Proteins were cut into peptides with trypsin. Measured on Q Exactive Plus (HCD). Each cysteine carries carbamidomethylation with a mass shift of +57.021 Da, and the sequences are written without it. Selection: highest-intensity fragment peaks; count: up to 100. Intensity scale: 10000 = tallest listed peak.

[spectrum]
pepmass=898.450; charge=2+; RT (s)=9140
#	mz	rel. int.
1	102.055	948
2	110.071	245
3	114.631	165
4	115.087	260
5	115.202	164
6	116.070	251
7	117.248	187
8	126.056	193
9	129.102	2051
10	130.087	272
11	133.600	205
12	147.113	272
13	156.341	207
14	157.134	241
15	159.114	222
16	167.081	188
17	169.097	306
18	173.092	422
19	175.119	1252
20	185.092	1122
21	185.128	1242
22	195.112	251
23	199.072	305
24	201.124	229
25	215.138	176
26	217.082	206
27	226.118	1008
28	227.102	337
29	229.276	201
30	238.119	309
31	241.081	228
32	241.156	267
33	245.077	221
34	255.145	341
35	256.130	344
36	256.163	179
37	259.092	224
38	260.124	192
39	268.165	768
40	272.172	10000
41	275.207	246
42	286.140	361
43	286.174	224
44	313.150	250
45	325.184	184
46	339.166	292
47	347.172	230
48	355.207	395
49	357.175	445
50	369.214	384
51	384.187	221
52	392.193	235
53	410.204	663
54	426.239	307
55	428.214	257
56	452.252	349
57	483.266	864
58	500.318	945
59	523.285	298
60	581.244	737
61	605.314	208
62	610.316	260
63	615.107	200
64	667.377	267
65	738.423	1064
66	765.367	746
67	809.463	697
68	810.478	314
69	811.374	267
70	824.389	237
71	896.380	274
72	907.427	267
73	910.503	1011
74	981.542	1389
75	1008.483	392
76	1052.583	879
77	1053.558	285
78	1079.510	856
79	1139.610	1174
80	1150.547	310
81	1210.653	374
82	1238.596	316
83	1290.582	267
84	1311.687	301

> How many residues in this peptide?
It has 19 residues.

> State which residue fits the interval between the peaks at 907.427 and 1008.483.
For a gap of 101.056, the match is threonine (T), with residue mass 101.048.

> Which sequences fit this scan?
1. IATTTASAATAAAIGAT(ph)PR, 99%

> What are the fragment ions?
272.172 is y2; 981.542 is y11-98; 175.119 is y1; 185.128 is b2; 1139.610 is y13-98; 738.423 is y8-98; 910.503 is y10-98; 1052.583 is y12-98; 483.266 is y5-98; 1079.510 is y11; 268.165 is b3-18; 765.367 is y7; 581.244 is y5; 809.463 is y9-98; 173.092 is internal-AT; 355.207 is y3-98; 1008.483 is y10; 369.214 is b4-18; 1210.653 is y14-98; 255.145 is y2-17; 1150.547 is y12; 426.239 is y4-98; 1311.687 is y15-98; 667.377 is y7-98; 907.427 is y9; 157.134 is a2; 286.174 is b3; 260.124 is internal-TAS; 256.163 is internal-AAI

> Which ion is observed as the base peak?
The peak at m/z 272.172 is assigned to y2, which represents the last 2 residues (PR), charge 1+.

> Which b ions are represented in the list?
b2 and b3.

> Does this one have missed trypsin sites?
Missed cleavages: none.